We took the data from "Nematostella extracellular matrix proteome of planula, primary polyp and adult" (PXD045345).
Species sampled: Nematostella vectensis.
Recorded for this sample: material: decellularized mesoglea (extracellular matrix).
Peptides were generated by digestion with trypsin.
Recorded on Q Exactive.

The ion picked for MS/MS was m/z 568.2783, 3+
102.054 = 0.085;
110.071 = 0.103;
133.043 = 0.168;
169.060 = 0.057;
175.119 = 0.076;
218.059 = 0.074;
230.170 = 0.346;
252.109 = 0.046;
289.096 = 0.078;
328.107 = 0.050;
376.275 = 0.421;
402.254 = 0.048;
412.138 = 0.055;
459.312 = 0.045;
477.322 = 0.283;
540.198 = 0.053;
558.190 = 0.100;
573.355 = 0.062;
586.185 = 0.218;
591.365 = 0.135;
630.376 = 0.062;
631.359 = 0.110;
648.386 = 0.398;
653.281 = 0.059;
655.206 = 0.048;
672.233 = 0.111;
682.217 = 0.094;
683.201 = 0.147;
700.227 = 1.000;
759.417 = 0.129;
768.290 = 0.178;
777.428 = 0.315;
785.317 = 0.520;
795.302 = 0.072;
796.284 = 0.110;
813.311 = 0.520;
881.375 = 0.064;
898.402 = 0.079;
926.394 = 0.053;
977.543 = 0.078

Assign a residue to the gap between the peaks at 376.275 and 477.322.
The step is 101.047; threonine (T) has residue mass 101.048 and matches it.

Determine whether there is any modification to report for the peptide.
Yes, report carbamidomethylation on C1, carbamidomethylation on C4 and a TMT 6/10/11-plex tag on K13.

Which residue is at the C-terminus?
It is lysine (K).

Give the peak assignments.
102.054 is imm. E, 110.071 is imm. H, 133.043 is a1, 218.059 is b2, 230.170 is tag ion, 252.109 is internal HN, 289.096 is b3, 376.275 is y1, 412.138 is internal C[Carbamidomethyl]HN, 459.312 is y2-H2O, 477.322 is y2, 558.190 is a5, 573.355 is y3-H2O, 586.185 is b5, 591.365 is y3, 630.376 is y4-H2O, 631.359 is y4-NH3, 648.386 is y4, 672.233 is a6, 682.217 is b6-H2O, 683.201 is b6-NH3, 700.227 is b6, 759.417 is y5-H2O, 777.428 is y5, 785.317 is a7, 795.302 is b7-H2O, 796.284 is b7-NH3, 813.311 is b7, 898.402 is a8, 926.394 is b8

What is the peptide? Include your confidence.
C[Carbamidomethyl]GAC[Carbamidomethyl]HNLIEGNTK[TMT6plex] (99%)

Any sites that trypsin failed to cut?
No missed sites.

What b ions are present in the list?
b2, b3, b5, b6, b7 and b8.

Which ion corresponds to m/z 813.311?
m/z 813.311 = b7; the first 7 residues (CGACHNL), charge 1+.

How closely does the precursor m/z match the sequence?
The error is +0.1 ppm, given a calculated m/z of 568.2783.